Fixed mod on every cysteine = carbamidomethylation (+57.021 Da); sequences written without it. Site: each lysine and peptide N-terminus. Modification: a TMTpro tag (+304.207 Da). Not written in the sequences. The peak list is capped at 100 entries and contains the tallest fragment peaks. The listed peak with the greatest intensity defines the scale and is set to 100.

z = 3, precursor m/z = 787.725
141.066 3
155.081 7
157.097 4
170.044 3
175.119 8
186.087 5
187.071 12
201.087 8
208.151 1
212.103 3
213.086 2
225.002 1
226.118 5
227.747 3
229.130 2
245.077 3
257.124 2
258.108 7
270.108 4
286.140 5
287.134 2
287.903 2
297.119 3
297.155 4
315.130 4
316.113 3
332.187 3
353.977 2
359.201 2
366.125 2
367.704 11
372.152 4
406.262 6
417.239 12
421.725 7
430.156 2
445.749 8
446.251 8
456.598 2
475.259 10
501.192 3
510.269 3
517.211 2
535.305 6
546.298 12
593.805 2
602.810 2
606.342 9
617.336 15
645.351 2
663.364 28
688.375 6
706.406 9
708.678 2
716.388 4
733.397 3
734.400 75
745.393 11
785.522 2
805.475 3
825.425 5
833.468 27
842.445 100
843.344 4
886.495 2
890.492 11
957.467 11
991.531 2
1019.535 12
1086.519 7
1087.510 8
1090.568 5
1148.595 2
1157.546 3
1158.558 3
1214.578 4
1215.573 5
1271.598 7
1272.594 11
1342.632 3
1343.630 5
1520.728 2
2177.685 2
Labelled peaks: 155.081 int PG, 157.097 int VG, 175.119 y1+, 186.087 int AGG, 187.071 int GE, 201.087 int EA, 213.086 int DP, 226.118 int PGA, 229.130 y5-H2O++, 245.077 int ED, 257.124 int AGGA, 258.108 int EAG, 270.108 int DPG, 286.140 int VGE, 297.155 int PGAA, 315.130 int GEAG, 316.113 int AED, 406.262 b1+, 421.725 y10++, 475.259 y5+, 535.305 b2+, 546.298 y6+, 606.342 b3+, 617.336 y7+, 645.351 b4-H2O+, 663.364 b4+, 688.375 y8+, 706.406 a5+, 716.388 b5-H2O+, 734.400 b5+, 745.393 y9+, 805.475 a6+, 825.425 y10-NH3+, 833.468 b6+, 842.445 y10+, 890.492 b7+, 957.467 y11+, 991.531 a8+, 1019.535 b8+, 1086.519 y12+, 1090.568 b9+, 1157.546 y13+, 1158.558 y13+ isotope, 1214.578 y14+, 1215.573 y14+ isotope, 1271.598 y15+, 1342.632 y16+
Best candidate: TEAGAVGEAGGAEDPGAAAGGSVR
Est. probability: 99%
Elemental formula: C90[13C]7H158N28[15N]2O38
Share of listed intensity explained: 79%
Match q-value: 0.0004
Protein's organism: Homo sapiens
Residues the ladder does not order: G20-V23

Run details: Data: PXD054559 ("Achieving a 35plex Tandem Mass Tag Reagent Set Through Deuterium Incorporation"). This sample is of Homo sapiens origin. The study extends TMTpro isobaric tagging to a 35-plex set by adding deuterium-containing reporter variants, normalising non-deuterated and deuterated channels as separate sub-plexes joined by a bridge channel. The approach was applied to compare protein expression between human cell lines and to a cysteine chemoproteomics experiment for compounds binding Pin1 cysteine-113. Conditions of this sample: material: cells. Proteins were digested with trypsin. Fragmentation technique: HCD.